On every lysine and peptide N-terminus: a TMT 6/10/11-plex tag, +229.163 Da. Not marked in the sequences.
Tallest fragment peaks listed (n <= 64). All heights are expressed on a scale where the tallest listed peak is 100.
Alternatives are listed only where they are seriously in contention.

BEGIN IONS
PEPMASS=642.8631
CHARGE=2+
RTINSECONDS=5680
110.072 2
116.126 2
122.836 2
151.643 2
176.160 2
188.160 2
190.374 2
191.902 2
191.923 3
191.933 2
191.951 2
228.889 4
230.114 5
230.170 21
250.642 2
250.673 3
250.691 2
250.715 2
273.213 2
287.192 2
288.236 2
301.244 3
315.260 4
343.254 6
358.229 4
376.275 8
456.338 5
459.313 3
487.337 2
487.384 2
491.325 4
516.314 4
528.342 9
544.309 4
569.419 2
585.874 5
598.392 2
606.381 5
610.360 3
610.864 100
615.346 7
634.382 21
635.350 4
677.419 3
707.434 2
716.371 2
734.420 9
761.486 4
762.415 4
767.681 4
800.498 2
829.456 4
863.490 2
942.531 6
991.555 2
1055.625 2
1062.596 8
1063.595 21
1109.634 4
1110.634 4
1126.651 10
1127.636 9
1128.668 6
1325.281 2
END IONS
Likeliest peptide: GAWAFM(+15.99)K
Probability: 90%
Alternatives: none in contention
Modifications: oxidation on M6
Calculated mass: 1283.7102 Da
Mass error: +1.1 ppm
Share of listed intensity explained: 46%
Precursor neutral mass: 1283.712 Da
What each peak is: 610.864 precursor-CH4SO^2+, 230.170 tag ion, 734.420 a5, 376.275 y1, 615.346 b4, 606.381 y3-CH4SO, 544.309 b3, 358.229 b2, 516.314 a3, 762.415 b5, 677.419 y4-CH4SO, 459.313 y2-CH4SO, 287.192 b1

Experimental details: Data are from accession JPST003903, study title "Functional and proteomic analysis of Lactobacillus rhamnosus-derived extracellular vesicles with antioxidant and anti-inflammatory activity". Sample species: Lacticaseibacillus rhamnosus. The sample: strain: BS-Pro-8 (KCTC 15876BP); material: bacterial vesicles (extracellular vesicles and cell-derived vesicles, pooled); method: TMT 6-plex, nano-LC C18, Orbitrap Exploris 480; tmt channels: extracellular vesicles and cell-derived vesicles. The sample was digested using trypsin. Fragment ions were generated by HCD.